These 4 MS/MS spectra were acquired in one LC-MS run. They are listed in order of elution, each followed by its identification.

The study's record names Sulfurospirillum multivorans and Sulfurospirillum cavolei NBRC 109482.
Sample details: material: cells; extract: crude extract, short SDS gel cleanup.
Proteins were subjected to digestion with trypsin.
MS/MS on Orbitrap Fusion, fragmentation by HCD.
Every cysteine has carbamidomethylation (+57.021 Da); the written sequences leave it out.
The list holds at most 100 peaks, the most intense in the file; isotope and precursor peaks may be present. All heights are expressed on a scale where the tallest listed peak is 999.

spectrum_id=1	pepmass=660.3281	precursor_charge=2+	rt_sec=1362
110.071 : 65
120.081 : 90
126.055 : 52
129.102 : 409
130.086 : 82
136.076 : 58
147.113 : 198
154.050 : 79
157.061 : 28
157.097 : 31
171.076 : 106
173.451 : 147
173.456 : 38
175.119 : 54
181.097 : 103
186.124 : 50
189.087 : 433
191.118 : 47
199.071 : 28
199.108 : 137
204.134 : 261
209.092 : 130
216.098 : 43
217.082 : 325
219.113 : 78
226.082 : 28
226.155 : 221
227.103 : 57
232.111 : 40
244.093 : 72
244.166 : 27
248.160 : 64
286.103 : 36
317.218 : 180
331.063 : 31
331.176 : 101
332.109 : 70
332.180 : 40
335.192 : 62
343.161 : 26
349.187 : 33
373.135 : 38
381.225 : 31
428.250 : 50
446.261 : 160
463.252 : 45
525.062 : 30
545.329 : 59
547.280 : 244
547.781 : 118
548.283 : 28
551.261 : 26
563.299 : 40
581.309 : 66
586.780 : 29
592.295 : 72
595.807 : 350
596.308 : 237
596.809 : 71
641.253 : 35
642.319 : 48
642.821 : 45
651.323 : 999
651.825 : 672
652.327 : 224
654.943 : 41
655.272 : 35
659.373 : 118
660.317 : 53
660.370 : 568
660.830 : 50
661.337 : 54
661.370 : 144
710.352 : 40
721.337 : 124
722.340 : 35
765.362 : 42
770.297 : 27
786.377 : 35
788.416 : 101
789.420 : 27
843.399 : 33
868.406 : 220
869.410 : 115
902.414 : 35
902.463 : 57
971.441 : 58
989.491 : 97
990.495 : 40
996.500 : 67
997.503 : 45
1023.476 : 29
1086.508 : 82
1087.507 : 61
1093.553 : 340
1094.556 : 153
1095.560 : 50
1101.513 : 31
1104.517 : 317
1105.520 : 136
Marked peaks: 147.113 -> y1, 248.160 -> y2, 335.192 -> y3, 463.252 -> y4, 592.295 -> y5, 721.337 -> y6, 868.406 -> y7, 996.500 -> y8, 1093.553 -> y9, 547.280 -> y9^2+, 595.807 -> y10^2+, 227.103 -> b2, 129.102 -> y1-18, 130.086 -> y1-17, 209.092 -> b2-18, 581.309 -> b5-18, 710.352 -> b6-18, 199.108 -> a2, 651.323 -> prec-18^2+, 171.076 -> int(ST-18), 189.087 -> int(ST), 216.098 -> int(QS), 226.155 -> int(PK), 120.081 -> immonium F, 547.781 -> y9^2+ isotope, 548.283 -> y9^2+ 2nd isotope, 596.308 -> y10^2+ isotope, 596.809 -> y10^2+ 2nd isotope, 651.825 -> prec-18^2+ isotope, 652.327 -> prec-18^2+ 2nd isotope, 722.340 -> y6 isotope, 869.410 -> y7 isotope, 997.503 -> y8 isotope, 1094.556 -> y9 isotope, 1095.560 -> y9 2nd isotope
Call: EPPKFEEQSTK
Estimated confidence: 0.99
Alternatives: nothing close

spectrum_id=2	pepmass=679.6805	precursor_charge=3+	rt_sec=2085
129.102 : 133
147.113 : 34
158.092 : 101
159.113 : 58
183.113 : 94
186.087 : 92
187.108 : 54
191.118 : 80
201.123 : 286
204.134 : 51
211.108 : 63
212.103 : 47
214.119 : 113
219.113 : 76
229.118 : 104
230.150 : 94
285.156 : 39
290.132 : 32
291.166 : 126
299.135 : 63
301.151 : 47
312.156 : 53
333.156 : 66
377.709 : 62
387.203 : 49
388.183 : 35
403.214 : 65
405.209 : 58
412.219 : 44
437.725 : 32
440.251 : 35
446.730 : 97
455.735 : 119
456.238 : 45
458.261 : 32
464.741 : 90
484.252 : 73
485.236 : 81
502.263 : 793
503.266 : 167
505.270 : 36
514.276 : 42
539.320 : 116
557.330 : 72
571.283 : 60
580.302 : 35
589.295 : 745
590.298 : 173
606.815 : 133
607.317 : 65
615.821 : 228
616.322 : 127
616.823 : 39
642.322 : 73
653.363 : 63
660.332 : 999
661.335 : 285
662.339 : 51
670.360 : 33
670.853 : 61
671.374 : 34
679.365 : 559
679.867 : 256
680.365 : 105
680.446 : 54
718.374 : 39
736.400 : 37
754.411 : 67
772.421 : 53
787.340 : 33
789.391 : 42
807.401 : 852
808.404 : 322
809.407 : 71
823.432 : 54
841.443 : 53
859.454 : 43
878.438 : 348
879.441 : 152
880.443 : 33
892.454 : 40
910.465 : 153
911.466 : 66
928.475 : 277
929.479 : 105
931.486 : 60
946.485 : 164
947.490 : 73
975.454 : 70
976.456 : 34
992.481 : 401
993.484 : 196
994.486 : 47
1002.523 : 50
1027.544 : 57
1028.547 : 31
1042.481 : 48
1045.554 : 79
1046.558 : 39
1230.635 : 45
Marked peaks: 147.113 -> y1, 204.134 -> y2, 291.166 -> y3, 405.209 -> y4, 502.263 -> y5, 589.295 -> y6, 660.332 -> y7, 807.401 -> y8, 878.438 -> y9, 992.481 -> y10, 229.118 -> b2, 458.261 -> b4, 557.330 -> b5, 671.374 -> b6, 772.421 -> b7, 859.454 -> b8, 946.485 -> b9, 1045.554 -> b10, 580.302 -> b11^2+, 1230.635 -> b12, 615.821 -> b12^2+, 129.102 -> y1-18, 187.108 -> y2-17, 387.203 -> y4-18, 388.183 -> y4-17, 484.252 -> y5-18, 485.236 -> y5-17, 571.283 -> y6-18, 642.322 -> y7-18, 789.391 -> y8-18, 975.454 -> y10-17, 211.108 -> b2-18, 312.156 -> b3-18, 440.251 -> b4-18, 539.320 -> b5-18, 653.363 -> b6-18, 754.411 -> b7-18, 377.709 -> b7-18^2+, 841.443 -> b8-18, 928.475 -> b9-18, 464.741 -> b9-18^2+, 1027.544 -> b10-18, 514.276 -> b10-18^2+, 606.815 -> b12-18^2+, 201.123 -> a2, 158.092 -> int(NA-28), 186.087 -> int(NA), 191.118 -> int(AF-28), 212.103 -> int(PN), 214.119 -> int(VN), 219.113 -> int(AF), 230.150 -> int(TK), 285.156 -> int(VNA), 299.135 -> int(SPN), 301.151 -> int(SVN), 333.156 -> int(NAF), 503.266 -> y5 isotope, 590.298 -> y6 isotope, 607.317 -> b12-18^2+ isotope, 616.322 -> b12^2+ isotope, 616.823 -> b12^2+ 2nd isotope, 661.335 -> y7 isotope, 662.339 -> y7 2nd isotope, 808.404 -> y8 isotope, 809.407 -> y8 2nd isotope, 879.441 -> y9 isotope, 880.443 -> y9 2nd isotope, 929.479 -> b9-18 isotope, 947.490 -> b9 isotope, 976.456 -> y10-17 isotope, 993.484 -> y10 isotope, 994.486 -> y10 2nd isotope, 1028.547 -> b10-18 isotope, 1046.558 -> b10 isotope
Call: EVTKVNTSSVNAFASPNSGK
Estimated confidence: 0.99
Alternatives: nothing close

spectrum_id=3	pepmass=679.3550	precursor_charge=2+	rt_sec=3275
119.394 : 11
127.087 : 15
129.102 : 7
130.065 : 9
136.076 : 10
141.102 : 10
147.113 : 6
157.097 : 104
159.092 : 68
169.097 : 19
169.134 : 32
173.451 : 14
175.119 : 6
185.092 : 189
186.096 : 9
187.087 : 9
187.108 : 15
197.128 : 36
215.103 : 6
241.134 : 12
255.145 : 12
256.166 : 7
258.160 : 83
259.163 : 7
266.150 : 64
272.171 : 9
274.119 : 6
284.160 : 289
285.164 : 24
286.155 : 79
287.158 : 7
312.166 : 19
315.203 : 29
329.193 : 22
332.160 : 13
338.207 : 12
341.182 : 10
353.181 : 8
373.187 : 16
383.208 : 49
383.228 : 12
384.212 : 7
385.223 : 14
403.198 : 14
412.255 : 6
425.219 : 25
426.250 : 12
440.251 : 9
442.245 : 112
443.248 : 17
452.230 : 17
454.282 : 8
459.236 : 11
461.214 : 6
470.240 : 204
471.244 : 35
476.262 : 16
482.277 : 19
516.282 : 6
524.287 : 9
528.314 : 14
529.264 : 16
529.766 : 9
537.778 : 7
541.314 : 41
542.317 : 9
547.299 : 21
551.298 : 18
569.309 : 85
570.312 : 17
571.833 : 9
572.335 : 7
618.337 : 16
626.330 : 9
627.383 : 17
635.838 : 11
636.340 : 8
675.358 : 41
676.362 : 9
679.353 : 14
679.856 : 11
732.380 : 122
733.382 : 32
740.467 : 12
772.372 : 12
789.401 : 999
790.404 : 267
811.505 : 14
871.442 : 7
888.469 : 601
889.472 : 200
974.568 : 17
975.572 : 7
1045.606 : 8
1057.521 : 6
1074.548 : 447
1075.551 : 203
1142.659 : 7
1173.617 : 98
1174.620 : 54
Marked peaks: 175.119 -> y1, 272.171 -> y2, 329.193 -> y3, 476.262 -> y4, 547.299 -> y5, 618.337 -> y6, 675.358 -> y7, 732.380 -> y8, 789.401 -> y9, 888.469 -> y10, 1074.548 -> y11, 537.778 -> y11^2+, 1173.617 -> y12, 635.838 -> y13^2+, 185.092 -> b2, 284.160 -> b3, 470.240 -> b4, 569.309 -> b5, 626.330 -> b6, 255.145 -> y2-17, 312.166 -> y3-17, 459.236 -> y4-17, 772.372 -> y9-17, 871.442 -> y10-17, 1057.521 -> y11-17, 529.264 -> y11-17^2+, 266.150 -> b3-18, 452.230 -> b4-18, 551.298 -> b5-18, 157.097 -> a2, 256.166 -> a3, 442.245 -> a4, 541.314 -> a5, 679.353 -> prec^2+, 169.134 -> int(PV-28), 197.128 -> int(PV), 258.160 -> int(VW-28), 286.155 -> int(VW), 373.187 -> int(AFGP), 383.208 -> int(PVW), 385.223 -> int(VWV), 482.277 -> int(PVWV), 159.092 -> immonium W, 186.096 -> b2 isotope, 259.163 -> int(VW-28) isotope, 285.164 -> b3 isotope, 287.158 -> int(VW) isotope, 384.212 -> int(PVW) isotope, 443.248 -> a4 isotope, 471.244 -> b4 isotope, 529.766 -> y11-17^2+ isotope, 542.317 -> a5 isotope, 570.312 -> b5 isotope, 636.340 -> y13^2+ isotope, 676.362 -> y7 isotope, 679.856 -> prec^2+ isotope, 733.382 -> y8 isotope, 790.404 -> y9 isotope, 889.472 -> y10 isotope, 1075.551 -> y11 isotope, 1174.620 -> y12 isotope
Call: SPVWVGGGAAFGPR
Estimated confidence: 0.99
Alternatives: nothing close
Likely also present: DVPAYAIVGGVPAK, 2+, precursor 678.88. Ions: 147.113 -> y1, 215.103 -> b2, 315.203 -> y3, 528.314 -> y6, 627.383 -> y7, 740.467 -> y8, 811.505 -> y9, 974.568 -> y10, 1045.606 -> y11, 1142.659 -> y12

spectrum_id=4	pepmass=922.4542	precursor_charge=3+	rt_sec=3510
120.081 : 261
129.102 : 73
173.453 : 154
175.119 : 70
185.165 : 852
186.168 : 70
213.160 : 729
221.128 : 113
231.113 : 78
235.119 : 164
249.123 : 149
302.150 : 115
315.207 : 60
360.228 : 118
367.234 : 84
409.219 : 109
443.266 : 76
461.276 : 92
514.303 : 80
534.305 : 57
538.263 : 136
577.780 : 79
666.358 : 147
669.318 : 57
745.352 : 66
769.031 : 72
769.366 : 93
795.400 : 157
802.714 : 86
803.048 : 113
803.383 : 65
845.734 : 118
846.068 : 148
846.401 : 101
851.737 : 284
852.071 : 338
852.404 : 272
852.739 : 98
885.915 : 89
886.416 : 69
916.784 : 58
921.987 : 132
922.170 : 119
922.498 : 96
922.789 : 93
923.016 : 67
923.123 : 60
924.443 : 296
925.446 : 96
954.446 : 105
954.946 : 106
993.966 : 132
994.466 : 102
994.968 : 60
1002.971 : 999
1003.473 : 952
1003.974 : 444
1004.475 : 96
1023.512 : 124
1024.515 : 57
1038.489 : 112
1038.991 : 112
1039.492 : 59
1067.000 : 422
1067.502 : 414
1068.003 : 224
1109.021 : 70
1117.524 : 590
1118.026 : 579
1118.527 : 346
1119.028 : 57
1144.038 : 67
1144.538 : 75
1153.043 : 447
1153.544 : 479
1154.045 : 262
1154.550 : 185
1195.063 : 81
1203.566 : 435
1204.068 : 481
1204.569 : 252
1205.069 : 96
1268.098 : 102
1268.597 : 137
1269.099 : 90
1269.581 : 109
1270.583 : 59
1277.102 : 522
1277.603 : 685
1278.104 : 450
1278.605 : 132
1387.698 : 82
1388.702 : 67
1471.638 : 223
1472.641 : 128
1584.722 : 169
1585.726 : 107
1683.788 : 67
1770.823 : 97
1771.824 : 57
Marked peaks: 175.119 -> y1, 409.219 -> y3, 538.263 -> y4, 666.358 -> y5, 795.400 -> y6, 924.443 -> y7, 1023.512 -> y8, 577.780 -> y9^2+, 1269.581 -> y10, 1471.638 -> y12, 1584.722 -> y13, 1683.788 -> y14, 1770.823 -> y15, 885.915 -> y15^2+, 954.446 -> y16^2+, 1002.971 -> y17^2+, 1038.489 -> y18^2+, 1067.000 -> y19^2+, 1117.524 -> y20^2+, 1153.043 -> y21^2+, 1203.566 -> y22^2+, 802.714 -> y22^3+, 1277.102 -> y23^2+, 851.737 -> y23^3+, 213.160 -> b2, 360.228 -> b3, 461.276 -> b4, 993.966 -> y17-18^2+, 1144.038 -> y21-18^2+, 1195.063 -> y22-17^2+, 1268.098 -> y23-18^2+, 443.266 -> b4-18, 514.303 -> b5-18, 185.165 -> a2, 221.128 -> int(FT-28), 231.113 -> int(FT-18), 235.119 -> int(PH), 249.123 -> int(FT), 534.305 -> int(PHSVI), 120.081 -> immonium F, 186.168 -> a2 isotope, 803.048 -> y22^3+ isotope, 803.383 -> y22^3+ 2nd isotope, 852.071 -> y23^3+ isotope, 852.404 -> y23^3+ 2nd isotope, 852.739 -> y23^3+ 3rd isotope, 886.416 -> y15^2+ isotope, 925.446 -> y7 isotope, 954.946 -> y16^2+ isotope, 994.466 -> y17-18^2+ isotope, 994.968 -> y17-18^2+ 2nd isotope, 1003.473 -> y17^2+ isotope, 1003.974 -> y17^2+ 2nd isotope, 1004.475 -> y17^2+ 3rd isotope, 1024.515 -> y8 isotope, 1038.991 -> y18^2+ isotope, 1039.492 -> y18^2+ 2nd isotope, 1067.502 -> y19^2+ isotope, 1068.003 -> y19^2+ 2nd isotope, 1118.026 -> y20^2+ isotope, 1118.527 -> y20^2+ 2nd isotope, 1119.028 -> y20^2+ 3rd isotope, 1144.538 -> y21-18^2+ isotope, 1153.544 -> y21^2+ isotope, 1154.045 -> y21^2+ 2nd isotope, 1154.550 -> y21^2+ 3rd isotope, 1204.068 -> y22^2+ isotope, 1204.569 -> y22^2+ 2nd isotope, 1205.069 -> y22^2+ 3rd isotope, 1268.597 -> y23-18^2+ isotope, 1269.099 -> y23-18^2+ 2nd isotope, 1270.583 -> y10 isotope, 1277.603 -> y23^2+ isotope, 1278.104 -> y23^2+ 2nd isotope, 1278.605 -> y23^2+ 3rd isotope, 1472.641 -> y12 isotope, 1585.726 -> y13 isotope, 1771.824 -> y15 isotope
Call: LVFTATGAPHSVISDDMVEEKEFSR
Estimated confidence: 0.99
Alternatives: nothing close